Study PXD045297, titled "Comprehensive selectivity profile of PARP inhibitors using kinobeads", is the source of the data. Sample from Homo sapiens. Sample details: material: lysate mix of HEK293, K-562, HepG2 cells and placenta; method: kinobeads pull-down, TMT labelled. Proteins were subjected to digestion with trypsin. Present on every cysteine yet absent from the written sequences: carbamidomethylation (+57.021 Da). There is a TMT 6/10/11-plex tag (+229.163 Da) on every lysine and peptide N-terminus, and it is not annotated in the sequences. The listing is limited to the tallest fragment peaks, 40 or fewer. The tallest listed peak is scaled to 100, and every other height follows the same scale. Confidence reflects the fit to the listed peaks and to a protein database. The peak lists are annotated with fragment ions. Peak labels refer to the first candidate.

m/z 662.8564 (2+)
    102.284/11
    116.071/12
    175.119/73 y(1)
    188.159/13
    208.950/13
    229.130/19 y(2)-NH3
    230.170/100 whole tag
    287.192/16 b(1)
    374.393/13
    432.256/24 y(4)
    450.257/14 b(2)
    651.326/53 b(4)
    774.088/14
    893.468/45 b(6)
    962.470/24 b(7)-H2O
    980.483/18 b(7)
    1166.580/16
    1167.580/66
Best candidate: GYNSLESVAR
Reliability: secure, 99%
Other contenders: none
Error: -0.2 ppm
Intensity explained: 71%
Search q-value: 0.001
Organism: Homo sapiens
Residues the ladder does not order: N3-S4, L5-E6, V8-A9